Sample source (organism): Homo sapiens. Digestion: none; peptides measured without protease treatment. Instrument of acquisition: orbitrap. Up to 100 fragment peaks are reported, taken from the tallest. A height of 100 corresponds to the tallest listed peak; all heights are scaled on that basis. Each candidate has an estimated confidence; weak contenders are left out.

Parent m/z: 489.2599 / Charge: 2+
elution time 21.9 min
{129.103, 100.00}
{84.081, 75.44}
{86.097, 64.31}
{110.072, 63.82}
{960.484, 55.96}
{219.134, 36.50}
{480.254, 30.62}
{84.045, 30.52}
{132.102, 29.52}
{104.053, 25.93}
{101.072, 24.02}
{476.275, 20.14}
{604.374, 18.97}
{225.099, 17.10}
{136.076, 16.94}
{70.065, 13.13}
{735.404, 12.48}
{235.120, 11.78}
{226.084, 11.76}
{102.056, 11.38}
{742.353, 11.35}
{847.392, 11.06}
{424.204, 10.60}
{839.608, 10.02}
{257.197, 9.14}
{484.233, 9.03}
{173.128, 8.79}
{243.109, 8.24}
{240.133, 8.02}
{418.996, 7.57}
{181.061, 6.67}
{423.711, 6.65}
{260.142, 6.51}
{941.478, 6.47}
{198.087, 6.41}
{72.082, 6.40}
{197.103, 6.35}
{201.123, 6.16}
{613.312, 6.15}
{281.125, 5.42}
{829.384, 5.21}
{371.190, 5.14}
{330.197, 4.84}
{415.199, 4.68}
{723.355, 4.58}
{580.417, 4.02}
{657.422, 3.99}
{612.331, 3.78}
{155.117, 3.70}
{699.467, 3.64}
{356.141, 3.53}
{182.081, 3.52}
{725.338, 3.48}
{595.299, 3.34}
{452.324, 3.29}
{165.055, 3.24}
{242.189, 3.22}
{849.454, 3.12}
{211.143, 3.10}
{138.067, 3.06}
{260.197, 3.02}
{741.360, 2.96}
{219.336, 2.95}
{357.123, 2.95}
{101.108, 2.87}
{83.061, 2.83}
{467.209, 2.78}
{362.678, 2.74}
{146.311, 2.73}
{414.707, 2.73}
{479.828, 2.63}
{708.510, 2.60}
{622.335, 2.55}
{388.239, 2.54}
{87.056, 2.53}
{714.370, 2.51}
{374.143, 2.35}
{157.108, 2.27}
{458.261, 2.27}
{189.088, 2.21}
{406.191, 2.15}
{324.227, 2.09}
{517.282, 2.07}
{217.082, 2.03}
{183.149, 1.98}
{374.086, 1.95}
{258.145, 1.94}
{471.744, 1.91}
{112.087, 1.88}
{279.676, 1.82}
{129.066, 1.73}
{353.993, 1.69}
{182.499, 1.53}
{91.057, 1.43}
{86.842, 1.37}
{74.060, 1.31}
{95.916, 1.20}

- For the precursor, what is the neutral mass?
  Multiplying (m/z − 1.00728) by 2 gives a neutral mass of 976.505 Da.

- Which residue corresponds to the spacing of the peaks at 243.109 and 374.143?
  Here the gap is 131.034, a match for methionine (M) with its residue mass of 131.040.

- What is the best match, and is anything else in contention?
  QNMKKESL
ID confidence: firm, 99%
Alternative assignments: n/a

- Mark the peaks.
  imm. K-NH3 at 84.081, imm. L/I at 86.097, y2 at 219.134, parent-H2O(2+) at 480.254, imm. E-H2O at 84.045, y1 at 132.102, imm. M at 104.053, a1 at 101.072, y4 at 476.275, y5 at 604.374, b2-H2O at 225.099, y6 at 735.404, b2-NH3 at 226.084, imm. E at 102.056, b6-NH3 at 742.353, b4-H2O at 484.233, b2 at 243.109, b7(2+) at 423.711, y2-H2O at 201.123, b5-NH3 at 613.312, b7-NH3 at 829.384, b6-H2O(2+) at 371.190, b7-NH3(2+) at 415.199, b5-H2O at 612.331, b3-H2O at 356.141, y7 at 849.454, b6-H2O at 741.360, b3-NH3 at 357.123, imm. K at 101.108, b7-H2O(2+) at 414.707, int. MKK at 388.239, imm. N at 87.056, b3 at 374.143, y4-H2O at 458.261, int. MKKE at 517.282

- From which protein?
  Intraflagellar transport protein 74 homolog (IFT74, Q96LB3), residues 254 to 261.